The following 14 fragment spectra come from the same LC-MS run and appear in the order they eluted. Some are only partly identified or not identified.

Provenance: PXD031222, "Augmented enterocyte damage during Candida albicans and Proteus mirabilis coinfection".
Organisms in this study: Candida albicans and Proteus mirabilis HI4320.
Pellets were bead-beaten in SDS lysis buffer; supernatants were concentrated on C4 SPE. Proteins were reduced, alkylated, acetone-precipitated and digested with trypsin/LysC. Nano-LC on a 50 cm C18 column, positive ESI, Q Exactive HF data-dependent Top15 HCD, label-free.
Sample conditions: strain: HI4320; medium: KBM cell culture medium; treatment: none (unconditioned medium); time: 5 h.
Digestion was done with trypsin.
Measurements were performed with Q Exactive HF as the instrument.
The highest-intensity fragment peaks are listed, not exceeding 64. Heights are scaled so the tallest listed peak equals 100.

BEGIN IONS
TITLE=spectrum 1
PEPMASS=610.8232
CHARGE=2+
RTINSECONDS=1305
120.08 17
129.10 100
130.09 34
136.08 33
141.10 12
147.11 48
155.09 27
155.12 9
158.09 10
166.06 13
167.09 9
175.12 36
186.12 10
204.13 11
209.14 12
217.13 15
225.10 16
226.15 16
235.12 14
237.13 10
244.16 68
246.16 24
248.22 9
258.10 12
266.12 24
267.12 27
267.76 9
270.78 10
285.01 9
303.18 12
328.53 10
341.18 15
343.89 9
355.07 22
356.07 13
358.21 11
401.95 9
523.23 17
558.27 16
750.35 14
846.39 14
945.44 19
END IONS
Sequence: HQEQLNLNPK - secure
Theoretical neutral mass: 1219.6309 Da; Backbone bonds with an ion: 6 of 9
Peak identities: 147.11 (y1), 244.16 (y2), 358.21 (y3), 266.12 (b2), 523.23 (b4), 750.35 (b6), 129.10 (y1-H2O), 130.09 (y1-NH3), 226.15 (y2-H2O), 341.18 (y3-NH3)

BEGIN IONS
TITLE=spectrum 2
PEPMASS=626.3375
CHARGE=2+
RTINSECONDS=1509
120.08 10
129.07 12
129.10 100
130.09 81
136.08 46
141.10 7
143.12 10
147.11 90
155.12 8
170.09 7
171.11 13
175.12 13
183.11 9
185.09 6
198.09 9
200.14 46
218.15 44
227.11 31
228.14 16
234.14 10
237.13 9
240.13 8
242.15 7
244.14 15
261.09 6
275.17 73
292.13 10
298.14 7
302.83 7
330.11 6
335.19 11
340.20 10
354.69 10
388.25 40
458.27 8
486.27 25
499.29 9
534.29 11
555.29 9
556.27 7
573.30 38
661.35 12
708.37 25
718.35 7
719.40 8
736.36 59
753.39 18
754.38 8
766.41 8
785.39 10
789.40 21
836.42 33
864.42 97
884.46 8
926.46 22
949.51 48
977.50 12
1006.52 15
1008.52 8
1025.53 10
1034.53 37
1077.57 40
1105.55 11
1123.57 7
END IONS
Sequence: SRLESYQLGAK - secure
Theoretical neutral mass: 1250.6619 Da; Backbone bonds with an ion: 8 of 10
Peak identities: 147.11 (y1), 218.15 (y2), 275.17 (y3), 388.25 (y4), 766.41 (y7), 244.14 (b2), 486.27 (b4), 573.30 (b5), 736.36 (b6), 864.42 (b7), 977.50 (b8), 1034.53 (b9), 129.10 (y1-H2O), 130.09 (y1-NH3), 200.14 (y2-H2O), 499.29 (y5-NH3), 227.11 (b2-NH3), 555.29 (b5-H2O), 556.27 (b5-NH3), 718.35 (b6-H2O), 458.27 (a4), 708.37 (a6), 836.42 (a7), 949.51 (a8), 1006.52 (a9), 129.07 (internal-GA), 143.12 (internal-LG-CO), 171.11 (internal-LG), 242.15 (internal-QL), 292.13 (internal-YQ), 136.08 (imm Y)

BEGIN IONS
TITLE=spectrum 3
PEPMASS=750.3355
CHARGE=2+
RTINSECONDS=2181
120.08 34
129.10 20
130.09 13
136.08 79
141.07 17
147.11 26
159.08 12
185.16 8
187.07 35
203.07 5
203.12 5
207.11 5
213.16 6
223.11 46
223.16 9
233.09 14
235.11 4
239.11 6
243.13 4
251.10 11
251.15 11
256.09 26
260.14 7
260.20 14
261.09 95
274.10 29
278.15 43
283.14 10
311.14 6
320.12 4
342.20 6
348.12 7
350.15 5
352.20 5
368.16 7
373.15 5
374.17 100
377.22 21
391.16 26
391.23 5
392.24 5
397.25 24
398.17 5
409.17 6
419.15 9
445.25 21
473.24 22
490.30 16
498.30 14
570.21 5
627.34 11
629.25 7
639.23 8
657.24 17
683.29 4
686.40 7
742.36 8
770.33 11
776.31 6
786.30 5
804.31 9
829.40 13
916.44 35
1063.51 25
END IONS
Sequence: ADSYFSSDETHIK - secure
Theoretical neutral mass: 1498.6576 Da; Backbone bonds with an ion: 10 of 12
Peak identities: 147.11 (y1), 260.20 (y2), 397.25 (y3), 498.30 (y4), 627.34 (y5), 829.40 (y7), 916.44 (y8), 1063.51 (y9), 187.07 (b2), 274.10 (b3), 129.10 (y1-H2O), 130.09 (y1-NH3), 256.09 (b3-H2O), 419.15 (b4-H2O), 159.08 (a2), 350.15 (internal-ETH-H2O), 368.16 (internal-ETH), 398.17 (internal-SYF), 120.08 (imm F), 136.08 (imm Y)

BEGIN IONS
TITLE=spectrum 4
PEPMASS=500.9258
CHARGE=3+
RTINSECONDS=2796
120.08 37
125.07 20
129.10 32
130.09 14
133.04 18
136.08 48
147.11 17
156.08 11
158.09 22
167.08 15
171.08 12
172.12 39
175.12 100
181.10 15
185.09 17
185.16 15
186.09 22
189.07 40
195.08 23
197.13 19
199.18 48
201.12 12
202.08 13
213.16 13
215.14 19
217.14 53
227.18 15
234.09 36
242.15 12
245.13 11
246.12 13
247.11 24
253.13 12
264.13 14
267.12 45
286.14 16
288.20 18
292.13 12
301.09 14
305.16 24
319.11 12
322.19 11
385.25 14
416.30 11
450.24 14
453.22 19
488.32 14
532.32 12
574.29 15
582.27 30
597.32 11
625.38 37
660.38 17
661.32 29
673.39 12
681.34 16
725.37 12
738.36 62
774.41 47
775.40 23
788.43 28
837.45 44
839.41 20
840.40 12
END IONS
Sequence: MLQYQPDHTVLR - secure
Theoretical neutral mass: 1499.7555 Da; Backbone bonds with an ion: 5 of 11
Peak identities: 175.12 (y1), 288.20 (y2), 488.32 (y4), 837.45 (y7), 245.13 (b2), 158.09 (y1-NH3), 217.14 (a2), 136.08 (imm Y)

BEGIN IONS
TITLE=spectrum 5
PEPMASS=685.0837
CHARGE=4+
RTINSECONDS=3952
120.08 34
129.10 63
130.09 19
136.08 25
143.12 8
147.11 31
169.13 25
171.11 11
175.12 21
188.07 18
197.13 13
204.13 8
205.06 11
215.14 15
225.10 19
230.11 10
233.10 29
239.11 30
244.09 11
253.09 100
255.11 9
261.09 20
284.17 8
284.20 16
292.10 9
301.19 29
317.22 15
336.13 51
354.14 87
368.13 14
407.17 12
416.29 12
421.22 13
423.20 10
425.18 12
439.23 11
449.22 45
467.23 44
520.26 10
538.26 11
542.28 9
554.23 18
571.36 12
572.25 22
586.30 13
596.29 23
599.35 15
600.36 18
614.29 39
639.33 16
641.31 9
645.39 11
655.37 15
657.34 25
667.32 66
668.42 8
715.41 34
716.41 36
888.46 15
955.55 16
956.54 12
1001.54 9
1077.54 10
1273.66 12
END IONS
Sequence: MEVTHYQDNAFKPVSSEETQVAVK - probable
Theoretical neutral mass: 2736.3065 Da; Backbone bonds with an ion: 7 of 23
Peak identities: 147.11 (y1), 317.22 (y3), 416.29 (y4), 645.39 (y6), 1077.54 (y10), 1273.66 (y12), 261.09 (b2), 129.10 (y1-H2O), 130.09 (y1-NH3), 233.10 (a2), 120.08 (imm F), 136.08 (imm Y)

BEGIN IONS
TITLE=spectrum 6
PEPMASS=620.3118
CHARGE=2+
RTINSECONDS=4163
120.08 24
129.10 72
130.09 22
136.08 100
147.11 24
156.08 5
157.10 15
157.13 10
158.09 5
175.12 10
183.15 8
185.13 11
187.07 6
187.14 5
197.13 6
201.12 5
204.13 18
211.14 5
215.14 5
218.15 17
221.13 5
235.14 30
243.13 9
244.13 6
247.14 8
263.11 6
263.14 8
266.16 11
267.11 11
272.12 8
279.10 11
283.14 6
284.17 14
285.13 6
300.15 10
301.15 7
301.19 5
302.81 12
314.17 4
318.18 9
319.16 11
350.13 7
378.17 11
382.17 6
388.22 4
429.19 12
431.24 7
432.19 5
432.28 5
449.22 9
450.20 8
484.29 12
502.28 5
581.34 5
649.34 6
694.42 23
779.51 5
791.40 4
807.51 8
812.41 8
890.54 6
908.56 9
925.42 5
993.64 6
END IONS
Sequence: GVDGVYFAFHK - secure
Theoretical neutral mass: 1238.6084 Da; Backbone bonds with an ion: 8 of 10
Peak identities: 147.11 (y1), 284.17 (y2), 431.24 (y3), 502.28 (y4), 649.34 (y5), 812.41 (y6), 157.10 (b2), 272.12 (b3), 130.09 (y1-NH3), 266.16 (y2-H2O), 129.10 (a2), 244.13 (a3), 235.14 (internal-VY-CO), 263.14 (internal-VY), 285.13 (internal-FH), 382.17 (internal-YFA), 120.08 (imm F), 136.08 (imm Y)
Probable co-eluting peptide: RVVEPLITLAK, charge 2, m/z 619.89; its peaks: 218.15 (y2), 432.28 (y4), 484.29 (b4), 581.34 (b5), 694.42 (b6), 807.51 (b7), 908.56 (b8)

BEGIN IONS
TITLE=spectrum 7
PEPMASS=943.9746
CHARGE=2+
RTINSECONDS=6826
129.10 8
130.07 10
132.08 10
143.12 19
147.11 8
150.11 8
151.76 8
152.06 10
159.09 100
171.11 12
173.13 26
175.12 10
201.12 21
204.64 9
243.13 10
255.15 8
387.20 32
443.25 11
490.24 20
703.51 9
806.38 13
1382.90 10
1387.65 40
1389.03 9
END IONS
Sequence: TVWLPENQLSTQPSMR - probable
Theoretical neutral mass: 1885.9356 Da; Backbone bonds with an ion: 6 of 15
Peak identities: 175.12 (y1), 490.24 (y4), 806.38 (y7), 1387.65 (y12), 201.12 (b2), 387.20 (b3), 173.13 (a2), 159.09 (imm W)

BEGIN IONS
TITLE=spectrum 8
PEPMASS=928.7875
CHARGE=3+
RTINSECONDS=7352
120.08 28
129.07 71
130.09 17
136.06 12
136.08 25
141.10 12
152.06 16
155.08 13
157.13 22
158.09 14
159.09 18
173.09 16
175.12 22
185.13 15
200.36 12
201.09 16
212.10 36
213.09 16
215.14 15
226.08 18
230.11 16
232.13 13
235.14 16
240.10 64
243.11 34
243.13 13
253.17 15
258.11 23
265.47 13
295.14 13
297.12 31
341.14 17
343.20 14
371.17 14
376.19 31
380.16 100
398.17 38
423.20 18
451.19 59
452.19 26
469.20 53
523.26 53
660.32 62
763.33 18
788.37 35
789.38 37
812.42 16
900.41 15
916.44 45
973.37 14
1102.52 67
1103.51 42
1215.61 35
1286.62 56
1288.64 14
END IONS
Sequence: EQGTAIINQQSNDVALWQQHFNSR - probable
Theoretical neutral mass: 2783.3376 Da; Backbone bonds with an ion: 10 of 23
Peak identities: 175.12 (y1), 376.19 (y3), 523.26 (y4), 660.32 (y5), 788.37 (y6), 916.44 (y7), 1102.52 (y8), 1215.61 (y9), 1286.62 (y10), 258.11 (b2), 158.09 (y1-NH3), 240.10 (b2-H2O), 297.12 (b3-H2O), 398.17 (b4-H2O), 469.20 (b5-H2O), 230.11 (a2), 155.08 (internal-TA-H2O), 157.13 (internal-AI-CO), 173.09 (internal-TA), 185.13 (internal-AI), 243.11 (internal-NQ), 371.17 (internal-NQQ), 120.08 (imm F), 159.09 (imm W)

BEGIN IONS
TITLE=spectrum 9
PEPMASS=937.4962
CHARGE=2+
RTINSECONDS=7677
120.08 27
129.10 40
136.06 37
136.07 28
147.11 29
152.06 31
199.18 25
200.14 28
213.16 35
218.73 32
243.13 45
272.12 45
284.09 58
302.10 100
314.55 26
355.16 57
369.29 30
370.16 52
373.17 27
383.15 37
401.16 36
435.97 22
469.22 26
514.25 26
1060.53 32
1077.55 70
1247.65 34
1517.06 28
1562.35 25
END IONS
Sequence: EGDVLLGISTSGNSGNIIK - probable
Theoretical neutral mass: 1872.9793 Da; Backbone bonds with an ion: 6 of 18
Peak identities: 147.11 (y1), 1077.55 (y11), 1247.65 (y13), 302.10 (b3), 401.16 (b4), 514.25 (b5), 129.10 (y1-H2O), 284.09 (b3-H2O), 383.15 (b4-H2O), 373.17 (a4), 272.12 (internal-GDV)

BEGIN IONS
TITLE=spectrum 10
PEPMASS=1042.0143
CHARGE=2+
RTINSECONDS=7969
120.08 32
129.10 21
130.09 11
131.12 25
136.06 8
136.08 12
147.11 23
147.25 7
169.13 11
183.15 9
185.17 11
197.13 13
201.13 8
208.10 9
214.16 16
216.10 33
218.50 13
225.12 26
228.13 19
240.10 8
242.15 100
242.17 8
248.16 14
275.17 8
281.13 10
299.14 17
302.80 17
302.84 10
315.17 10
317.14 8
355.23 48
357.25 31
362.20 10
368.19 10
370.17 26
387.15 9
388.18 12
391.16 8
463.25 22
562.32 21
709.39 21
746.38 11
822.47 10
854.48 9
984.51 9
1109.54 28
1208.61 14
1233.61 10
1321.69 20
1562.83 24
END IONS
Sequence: NTTAMLTTFNEINM(+15.99)QPIK - favoured; or NTTAM(+15.99)LTTFNEINMQPIK - outside chance
Peak identities for the leading candidate: 147.11 (y1), 357.25 (y3), 746.38 (y6), 216.10 (b2), 317.14 (b3), 388.18 (b4), 129.10 (y1-H2O), 130.09 (y1-NH3), 299.14 (b3-H2O), 370.17 (b4-H2O), 391.16 (internal-FNE), 120.08 (imm F)

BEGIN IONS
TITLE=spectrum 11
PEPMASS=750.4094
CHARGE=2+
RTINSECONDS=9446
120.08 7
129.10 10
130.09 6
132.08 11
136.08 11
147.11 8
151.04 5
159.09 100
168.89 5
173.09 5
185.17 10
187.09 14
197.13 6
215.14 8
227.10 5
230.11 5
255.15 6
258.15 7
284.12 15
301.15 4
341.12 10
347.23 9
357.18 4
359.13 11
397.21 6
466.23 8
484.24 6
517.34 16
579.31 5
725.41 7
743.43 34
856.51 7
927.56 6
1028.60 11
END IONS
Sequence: GDWLTALPEGLSLK - secure
Theoretical neutral mass: 1498.8031 Da; Backbone bonds with an ion: 8 of 13
Peak identities: 147.11 (y1), 347.23 (y3), 517.34 (y5), 743.43 (y7), 856.51 (y8), 927.56 (y9), 1028.60 (y10), 359.13 (b3), 129.10 (y1-H2O), 130.09 (y1-NH3), 725.41 (y7-H2O), 341.12 (b3-H2O), 173.09 (internal-TA), 197.13 (internal-LT-H2O), 215.14 (internal-LT), 227.10 (internal-PE), 258.15 (internal-GLS), 284.12 (internal-PEG), 397.21 (internal-LPEG), 484.24 (internal-PEGLS), 159.09 (imm W)

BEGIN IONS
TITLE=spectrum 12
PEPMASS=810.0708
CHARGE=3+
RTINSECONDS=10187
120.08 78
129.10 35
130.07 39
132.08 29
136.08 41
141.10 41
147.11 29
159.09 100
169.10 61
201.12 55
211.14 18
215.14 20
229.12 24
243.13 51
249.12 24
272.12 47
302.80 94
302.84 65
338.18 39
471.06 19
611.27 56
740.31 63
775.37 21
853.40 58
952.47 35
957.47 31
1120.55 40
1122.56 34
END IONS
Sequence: DIVYFHSLFWPAVLEGSEYR - probable
Theoretical neutral mass: 2427.1899 Da; Backbone bonds with an ion: 9 of 19
Peak identities: 338.18 (y2), 611.27 (y5), 740.31 (y6), 853.40 (y7), 952.47 (y8), 1120.55 (y10), 229.12 (b2), 775.37 (b6), 1122.56 (b9), 957.47 (b8-H2O), 201.12 (a2), 141.10 (internal-PA-CO), 169.10 (internal-PA), 243.13 (internal-LE), 120.08 (imm F), 136.08 (imm Y), 159.09 (imm W)

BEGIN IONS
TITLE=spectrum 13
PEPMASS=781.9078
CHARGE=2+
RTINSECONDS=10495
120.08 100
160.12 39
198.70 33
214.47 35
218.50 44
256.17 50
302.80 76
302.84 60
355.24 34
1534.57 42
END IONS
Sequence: AIAVALGFEPAEFDL - uncertain
Peak identities: 256.17 (b3), 355.24 (b4), 120.08 (imm F)

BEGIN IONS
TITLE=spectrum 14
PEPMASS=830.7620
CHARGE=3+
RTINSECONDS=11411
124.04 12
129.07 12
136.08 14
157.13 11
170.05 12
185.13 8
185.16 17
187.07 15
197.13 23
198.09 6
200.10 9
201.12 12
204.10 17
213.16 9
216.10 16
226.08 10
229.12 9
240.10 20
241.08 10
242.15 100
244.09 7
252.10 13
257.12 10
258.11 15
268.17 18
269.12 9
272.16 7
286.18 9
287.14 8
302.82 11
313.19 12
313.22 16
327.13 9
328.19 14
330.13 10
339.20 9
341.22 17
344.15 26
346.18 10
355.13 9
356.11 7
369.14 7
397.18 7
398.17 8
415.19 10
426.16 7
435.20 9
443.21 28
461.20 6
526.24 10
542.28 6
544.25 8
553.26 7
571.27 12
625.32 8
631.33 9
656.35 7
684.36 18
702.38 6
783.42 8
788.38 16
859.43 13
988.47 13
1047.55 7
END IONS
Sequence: GALVDDIVYTVALTAIQASQQENA - probable
Theoretical neutral mass: 2489.2649 Da; Backbone bonds with an ion: 9 of 23
Peak identities: 204.10 (y2), 461.20 (y4), 988.47 (y9), 129.07 (b2), 242.15 (b3), 341.22 (b4), 571.27 (b6), 684.36 (b7), 783.42 (b8), 187.07 (y2-NH3), 553.26 (b6-H2O), 313.22 (a4), 268.17 (internal-ALT-H2O), 269.12 (internal-QAS-H2O), 272.16 (internal-TVA), 286.18 (internal-ALT), 287.14 (internal-QAS), 313.19 (internal-AIQ), 328.19 (internal-LVD), 330.13 (internal-VDD), 344.15 (internal-DDI), 443.21 (internal-LVDD), 136.08 (imm Y)